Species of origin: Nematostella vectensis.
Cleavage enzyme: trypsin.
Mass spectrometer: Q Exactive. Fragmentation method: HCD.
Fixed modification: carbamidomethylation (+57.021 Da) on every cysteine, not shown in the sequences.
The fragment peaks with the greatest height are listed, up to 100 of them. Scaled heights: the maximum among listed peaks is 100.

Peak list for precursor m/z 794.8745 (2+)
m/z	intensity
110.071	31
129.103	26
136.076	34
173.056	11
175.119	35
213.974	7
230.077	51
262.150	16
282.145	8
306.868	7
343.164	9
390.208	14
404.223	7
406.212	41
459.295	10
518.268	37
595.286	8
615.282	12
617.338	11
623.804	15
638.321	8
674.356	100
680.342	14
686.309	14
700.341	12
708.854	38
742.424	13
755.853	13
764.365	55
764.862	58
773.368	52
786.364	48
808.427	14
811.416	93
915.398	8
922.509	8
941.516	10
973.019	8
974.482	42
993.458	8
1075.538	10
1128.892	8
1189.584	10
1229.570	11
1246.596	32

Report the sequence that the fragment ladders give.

With m/z 794.8745 and charge 2+, the precursor has a neutral mass of 1587.734 Da.

y series, read from the C-terminus, starting from water plus a proton (19.018):
y1 175.119: +156.101 = R
y2 262.150: +87.031 = S
y3 390.208: +128.058 = Q
y4 518.268: +128.060 = Q
y5 617.338: +99.070 = V
y6 674.356: +57.018 = G
y7 811.416: +137.060 = H
y8 974.482: +163.066 = Y
y9 1075.538: +101.056 = T
y10 1189.584: +114.046 = N
y11 1246.596: +57.012 = G
From the last y ion to the intact peptide (MH+): 342.15 = a stretch of undetermined residues

In the b series, reading runs from the N-terminus and begins at a proton (1.007):
b? 173.056: +172.049 = a gap that fits D + G (order open)
b? 230.077: +57.021 = G
b? 343.164: +113.087 = L/I
b? 615.282: +272.118 = a stretch of undetermined residues
b? 915.398: +300.116 = a gap that fits H + Y, or N + W (order open)

These steps get as far as (172.049 Da)GLGNTYHGVQQSR, leaving the gaps open. Each L may be isoleucine.

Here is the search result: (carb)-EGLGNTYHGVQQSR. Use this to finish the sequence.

(carb)-E accounts for the 172.049 gap (calc. 172.048).
Calculated mass 1587.739 Da; observed 1587.734 Da.

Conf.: highly likely, 90%
Labelled peaks:
- 110.071: immonium H
- 136.076: immonium Y
- 173.056: b1
- 175.119: y1
- 230.077: b2
- 262.150: y2
- 343.164: b3
- 390.208: y3
- 406.212: y7++
- 518.268: y4
- 595.286: y10++
- 615.282: b6
- 617.338: y5
- 623.804: y11++
- 674.356: y6
- 680.342: y12++
- 700.341: y13-NH3++
- 708.854: y13++
- 786.364: precursor-NH3++
- 811.416: y7
- 915.398: b8
- 974.482: y8
- 1075.538: y9
- 1189.584: y10
- 1229.570: y11-NH3
- 1246.596: y11